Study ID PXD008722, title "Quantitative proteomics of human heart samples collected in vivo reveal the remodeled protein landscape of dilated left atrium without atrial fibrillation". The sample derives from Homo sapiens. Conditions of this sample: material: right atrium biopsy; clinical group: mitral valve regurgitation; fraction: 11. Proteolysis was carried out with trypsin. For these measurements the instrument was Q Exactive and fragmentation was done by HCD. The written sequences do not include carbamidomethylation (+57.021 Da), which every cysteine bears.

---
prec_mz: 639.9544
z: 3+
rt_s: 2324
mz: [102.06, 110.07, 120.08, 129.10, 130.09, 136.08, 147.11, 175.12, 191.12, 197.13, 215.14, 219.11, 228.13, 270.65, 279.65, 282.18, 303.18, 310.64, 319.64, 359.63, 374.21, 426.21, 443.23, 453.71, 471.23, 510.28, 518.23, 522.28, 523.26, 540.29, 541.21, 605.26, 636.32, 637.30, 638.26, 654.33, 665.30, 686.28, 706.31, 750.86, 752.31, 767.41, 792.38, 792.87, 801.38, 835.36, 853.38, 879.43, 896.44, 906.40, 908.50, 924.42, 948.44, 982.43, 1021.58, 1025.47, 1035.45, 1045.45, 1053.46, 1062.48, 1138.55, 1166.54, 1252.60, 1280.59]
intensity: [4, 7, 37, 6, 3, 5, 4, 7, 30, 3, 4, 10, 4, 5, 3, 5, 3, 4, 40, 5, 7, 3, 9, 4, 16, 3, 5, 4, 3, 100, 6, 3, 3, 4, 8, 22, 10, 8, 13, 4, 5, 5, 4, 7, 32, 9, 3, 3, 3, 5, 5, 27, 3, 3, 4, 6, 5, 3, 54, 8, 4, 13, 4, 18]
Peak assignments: y1 (175.12); y2 (303.18); y3 (374.21); y4 (541.21); y5 (638.26); y5^2 (319.64); y6 (752.31); b2 (219.11); b8 (924.42); b9 (1053.46); b10 (1166.54); b11 (1280.59); y4-H3PO4 (443.23); y5-H3PO4 (540.29); y5-H3PO4^2 (270.65); y6-H3PO4 (654.33); y7-H3PO4 (767.41); y13-H3PO4^2 (750.86); y14-H3PO4^2 (801.38); b8-H2O (906.40); b8-H2O^2 (453.71); b9-H2O (1035.45); b9-H2O^2 (518.23); a2 (191.12); a9 (1025.47); a10 (1138.55); a11 (1252.60); int LN (228.13); Imm-E (102.06); Imm-F (120.08)
Interpretation: AFTGREFDELNPS(+79.97)AQR (99%)
Calculated monoisotopic mass: 1916.8418 Da; Explained intensity: 74%; Source protein: Sarcoplasmic/endoplasmic reticulum calcium ATPase 2 (ATP2A2, P16615); Location: 651-666; Measured neutral mass: 1916.841 Da; Order not shown by the fragments: A1-F2, T3-D8